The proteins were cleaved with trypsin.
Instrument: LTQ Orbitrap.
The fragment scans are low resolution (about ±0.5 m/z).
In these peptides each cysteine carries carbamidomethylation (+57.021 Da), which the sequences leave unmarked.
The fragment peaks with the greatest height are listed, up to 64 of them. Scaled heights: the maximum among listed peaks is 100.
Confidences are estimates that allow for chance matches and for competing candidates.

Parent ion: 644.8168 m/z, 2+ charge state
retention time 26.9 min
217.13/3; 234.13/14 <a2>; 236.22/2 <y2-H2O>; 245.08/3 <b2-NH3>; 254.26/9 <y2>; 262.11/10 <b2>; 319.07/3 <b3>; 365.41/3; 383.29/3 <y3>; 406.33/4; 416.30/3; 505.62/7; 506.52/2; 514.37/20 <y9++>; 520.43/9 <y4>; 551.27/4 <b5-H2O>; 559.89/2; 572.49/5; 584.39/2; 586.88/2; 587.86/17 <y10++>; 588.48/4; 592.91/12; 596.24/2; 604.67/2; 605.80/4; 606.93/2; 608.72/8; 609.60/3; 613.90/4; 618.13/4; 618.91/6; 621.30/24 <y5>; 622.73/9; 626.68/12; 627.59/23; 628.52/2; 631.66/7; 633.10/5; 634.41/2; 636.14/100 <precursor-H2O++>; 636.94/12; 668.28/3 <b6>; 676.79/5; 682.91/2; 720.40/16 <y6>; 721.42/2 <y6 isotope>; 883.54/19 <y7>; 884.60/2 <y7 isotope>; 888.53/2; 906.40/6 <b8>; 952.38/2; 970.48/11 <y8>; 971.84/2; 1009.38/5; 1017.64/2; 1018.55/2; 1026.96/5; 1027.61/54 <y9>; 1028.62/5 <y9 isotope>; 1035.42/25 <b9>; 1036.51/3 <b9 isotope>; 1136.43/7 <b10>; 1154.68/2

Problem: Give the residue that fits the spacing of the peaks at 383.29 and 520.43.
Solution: The gap is 137.14, which matches histidine (H), residue mass 137.06.

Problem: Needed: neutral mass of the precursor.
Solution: Subtract 1.00728 from the m/z and multiply the result by 2: 1287.619 Da.

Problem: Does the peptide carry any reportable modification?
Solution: Yes. Present: a heavy SILAC label on K11.

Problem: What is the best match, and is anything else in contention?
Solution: NFGSYVTHETK[Label:13C(6)]
Certainty: 0.99